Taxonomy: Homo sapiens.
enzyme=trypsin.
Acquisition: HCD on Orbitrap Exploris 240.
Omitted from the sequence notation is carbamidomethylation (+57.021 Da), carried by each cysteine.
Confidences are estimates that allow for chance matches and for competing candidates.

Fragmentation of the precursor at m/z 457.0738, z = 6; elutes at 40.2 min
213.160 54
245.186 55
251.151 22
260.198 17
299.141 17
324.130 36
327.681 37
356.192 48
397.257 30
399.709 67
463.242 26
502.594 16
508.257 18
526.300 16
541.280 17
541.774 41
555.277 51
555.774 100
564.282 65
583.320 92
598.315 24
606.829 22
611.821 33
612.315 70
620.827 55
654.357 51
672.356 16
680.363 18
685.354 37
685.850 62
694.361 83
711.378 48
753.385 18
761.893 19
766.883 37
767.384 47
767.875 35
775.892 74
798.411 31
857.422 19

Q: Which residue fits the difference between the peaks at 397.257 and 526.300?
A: The gap is 129.043, which matches glutamate (E), residue mass 129.043.

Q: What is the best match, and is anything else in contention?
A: QAKEERTFHIFYYLLSGAGEHLK
Chance of being right: 99%
Could also be: nothing close

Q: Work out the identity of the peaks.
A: 555.77 is b9-NH3^2, 583.32 is y5, 694.36 is b11^2, 775.89 is b12^2, 612.32 is b10-NH3^2, 399.71 is y8^2, 564.28 is b9^2, 685.85 is b11-NH3^2, 620.83 is b10^2, 654.36 is y6, 555.28 is b9-H2O^2, 356.19 is y7^2, 711.38 is y7, 767.38 is b12-NH3^2, 685.35 is b11-H2O^2, 766.88 is b12-H2O^2, 327.68 is y6^2, 324.13 is int GEH, 611.82 is b10-H2O^2, 798.41 is y8, 397.26 is y3, 463.24 is b11^3, 251.15 is int HI, 857.42 is b13^2, 260.20 is y2, 526.30 is y4

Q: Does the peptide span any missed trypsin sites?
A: The count is 2, after K3 and R6.

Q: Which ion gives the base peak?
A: The ion at m/z 555.774 is b9-NH3^2, corresponding to the first 9 residues (QAKEERTFH), charge 2+ after loss of ammonia.